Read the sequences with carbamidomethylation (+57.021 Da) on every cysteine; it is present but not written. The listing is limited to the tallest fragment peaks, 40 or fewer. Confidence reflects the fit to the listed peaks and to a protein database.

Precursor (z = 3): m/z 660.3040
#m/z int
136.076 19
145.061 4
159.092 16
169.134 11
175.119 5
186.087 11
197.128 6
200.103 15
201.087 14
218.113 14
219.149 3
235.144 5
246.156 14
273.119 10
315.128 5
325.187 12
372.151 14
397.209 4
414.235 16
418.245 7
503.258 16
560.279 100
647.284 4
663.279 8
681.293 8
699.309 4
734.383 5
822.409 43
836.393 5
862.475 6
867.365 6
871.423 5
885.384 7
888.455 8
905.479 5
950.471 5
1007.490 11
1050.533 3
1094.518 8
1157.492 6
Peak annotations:
imm. Y: 136.076
int(SG): 145.061
imm. W: 159.092
y1+: 175.119
b2+: 186.087
int(AE): 201.087
y2+: 246.156
int(SGQ): 273.119
int(GGAE): 315.128
y5+: 503.258
y6+: 560.279
b7-H2O+: 681.293
b7+: 699.309
y8+: 822.409
b8+: 885.384
y9+: 950.471
y10+: 1007.490
y11+: 1094.518
b11+: 1157.492
Assignment: NAH[+15.9949]SATTWSGQYVGGAEAR - 65% / something unlisted - 35%
Neutral mass: 1977.890 Da

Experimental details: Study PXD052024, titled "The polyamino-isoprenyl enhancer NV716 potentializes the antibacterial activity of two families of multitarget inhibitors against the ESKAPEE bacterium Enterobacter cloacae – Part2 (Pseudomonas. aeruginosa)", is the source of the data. The biological material was derived from Pseudomonas aeruginosa BWHPSA046. Sample details: strain: PAO1; material: total cell lysate; extract: streptavidin enrichment of desthiobiotin-clicked proteins. Digest: trypsin. The peptides were measured on Q Exactive Plus. Where isotope peaks gave a fragment's charge, it was converted to its singly charged m/z.